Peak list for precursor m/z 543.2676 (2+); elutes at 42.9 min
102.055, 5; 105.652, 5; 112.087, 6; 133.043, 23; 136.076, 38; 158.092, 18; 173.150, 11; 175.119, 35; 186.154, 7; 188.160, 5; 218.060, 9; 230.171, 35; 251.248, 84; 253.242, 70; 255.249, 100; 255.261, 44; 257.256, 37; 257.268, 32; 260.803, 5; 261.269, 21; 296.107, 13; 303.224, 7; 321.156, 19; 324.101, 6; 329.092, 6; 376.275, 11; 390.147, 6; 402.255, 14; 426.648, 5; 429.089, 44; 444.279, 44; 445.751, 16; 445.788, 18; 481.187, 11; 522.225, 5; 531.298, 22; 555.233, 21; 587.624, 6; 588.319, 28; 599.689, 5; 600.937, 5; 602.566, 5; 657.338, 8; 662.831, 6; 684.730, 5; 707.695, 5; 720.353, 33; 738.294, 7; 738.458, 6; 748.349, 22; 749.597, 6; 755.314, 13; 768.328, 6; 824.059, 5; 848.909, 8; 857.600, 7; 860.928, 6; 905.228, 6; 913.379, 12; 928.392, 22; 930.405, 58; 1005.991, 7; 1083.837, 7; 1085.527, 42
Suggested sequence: (tmt)-TAEGC(cam)YR (prob. 0.99)
Modifications: a TMT 6/10/11-plex tag on the N-terminus and carbamidomethylation on C5
Calculated mass: 1084.5174 Da
Share of listed intensity explained: 33%
Bond coverage: 6 of 6
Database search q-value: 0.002
Taxon: Cyprinodon variegatus
Annotated peaks: 102.06 [Imm-E]; 112.09 [Imm-R-NH3]; 133.04 [Imm-C(cam)]; 136.08 [Imm-Y]; 158.09 [y1-NH3]; 175.12 [y1]; 230.17 [whole tag]; 303.22 [a1]; 321.16 [y2-NH3]; 402.26 [b2]; 481.19 [y3-NH3]; 531.30 [b3]; 555.23 [y4]; 588.32 [b4]; 720.35 [a5]; 738.29 [y6-NH3]; 748.35 [b5]; 755.31 [y6]; 1085.53 [precursor]

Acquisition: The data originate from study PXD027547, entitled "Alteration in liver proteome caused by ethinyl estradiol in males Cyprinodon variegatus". organism=Cyprinodon variegatus. Cleaved with trypsin. Measured on LTQ Orbitrap Elite.